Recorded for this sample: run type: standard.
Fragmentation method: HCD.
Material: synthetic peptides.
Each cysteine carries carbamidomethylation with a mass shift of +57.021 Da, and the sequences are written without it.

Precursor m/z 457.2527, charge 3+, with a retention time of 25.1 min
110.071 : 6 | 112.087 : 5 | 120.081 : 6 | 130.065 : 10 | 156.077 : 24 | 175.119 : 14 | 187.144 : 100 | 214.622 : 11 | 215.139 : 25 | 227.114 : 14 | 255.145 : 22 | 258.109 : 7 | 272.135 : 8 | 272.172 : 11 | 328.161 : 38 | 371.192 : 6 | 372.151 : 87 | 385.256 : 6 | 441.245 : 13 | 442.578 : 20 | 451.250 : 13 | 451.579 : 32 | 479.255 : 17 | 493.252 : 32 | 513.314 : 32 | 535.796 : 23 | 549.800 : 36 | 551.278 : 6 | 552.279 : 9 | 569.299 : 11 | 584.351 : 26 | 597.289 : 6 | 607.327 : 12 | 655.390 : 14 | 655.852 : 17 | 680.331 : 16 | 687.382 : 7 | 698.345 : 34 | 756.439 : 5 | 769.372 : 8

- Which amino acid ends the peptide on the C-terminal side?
  Residue: arginine (R).

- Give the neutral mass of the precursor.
  A neutral mass of 1368.736 Da follows from (m/z − 1.00728) × 3.

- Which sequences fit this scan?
  RDRWTAAGALPR
Estimated probability: 0.99

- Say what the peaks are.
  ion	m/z
y5	513.314
b9^2	493.252
precursor-NH3^3	451.579
y6	584.351
y2-NH3	255.145
y1	175.119
y7	655.390
precursor-H2O^3	451.250
y11^2	607.327
y2	272.172
b3^2	214.622
b6-NH3	769.372
b2	272.135
y3	385.256
b4-NH3	597.289
imm(R-NH3)	112.087
y8	756.439